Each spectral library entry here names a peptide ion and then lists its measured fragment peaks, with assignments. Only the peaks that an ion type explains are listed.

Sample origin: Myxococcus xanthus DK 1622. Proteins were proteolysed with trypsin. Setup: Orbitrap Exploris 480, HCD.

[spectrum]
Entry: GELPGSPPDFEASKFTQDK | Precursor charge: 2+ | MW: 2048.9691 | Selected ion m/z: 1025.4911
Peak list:
262.140 | 4 (y2)
300.155 | 8 (b3)
310.139 | 2 (internal-PPD)
397.206 | 2 (b4)
491.246 | 6 (y4)
513.266 | 9 (a6)
523.246 | 5 (b6-H2O)
541.263 | 18 (b6)
551.244 | 4 (internal-PGSPPD)
620.302 | 3 (b7-H2O)
638.315 | 7 (b7)
706.840 | 2 (b14(2+))
746.362 | 3 (y13-H2O(2+))
746.861 | 3 (y13-NH3(2+))
755.366 | 68 (y13(2+))
766.404 | 2 (y6)
789.879 | 4 (y14-H2O(2+))
790.380 | 5 (y14-NH3(2+))
798.885 | 6 (y14(2+))
799.380 | 6 (y14(2+) M+1)
853.446 | 5 (y7)
866.909 | 10 (y16-H2O(2+))
875.919 | 85 (y16(2+))
876.419 | 100 (y16(2+) M+1)
923.444 | 2 (y17-H2O(2+))
924.480 | 4 (y8)
932.462 | 10 (y17(2+))
932.962 | 23 (y17(2+) M+1)
1016.996 | 11 (prec-NH3(2+))
1053.518 | 4 (y9)
1126.518 | 2 (b11)
1200.587 | 7 (y10)
1315.622 | 3 (y11)
1412.686 | 12 (b14)
1491.711 | 2 (y13-H2O)
1509.725 | 55 (y13)
1559.722 | 2 (b15)
1653.767 | 3 (y15)
1750.825 | 11 (y16)
ID confidence: 99%

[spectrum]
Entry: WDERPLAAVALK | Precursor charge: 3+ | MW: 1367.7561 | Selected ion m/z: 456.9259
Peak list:
260.197 | 16 (y2)
285.618 | 6 (b4-NH3(2+))
286.150 | 3 (internal-ER)
331.234 | 14 (y3)
390.688 | 3 (b6-NH3(2+))
401.180 | 5 (internal-DER)
426.207 | 6 (b7-NH3(2+))
430.304 | 5 (y4)
451.251 | 76 (prec-NH3(3+))
461.724 | 12 (b8-NH3(2+))
469.812 | 9 (y9(2+))
501.343 | 8 (y5)
511.261 | 11 (b9-NH3(2+))
525.327 | 5 (y10-H2O(2+))
534.333 | 48 (y10(2+))
546.776 | 6 (b10-NH3(2+))
570.230 | 7 (b4-NH3)
572.378 | 8 (y6)
582.839 | 4 (y11-H2O(2+))
583.334 | 5 (y11-NH3(2+))
591.845 | 100 (y11(2+))
780.371 | 4 (b6-NH3)
782.515 | 7 (y8)
851.405 | 7 (b7-NH3)
939.470 | 4 (b8)
1021.507 | 6 (b9-NH3)
1092.544 | 10 (b10-NH3)
ID confidence: 99%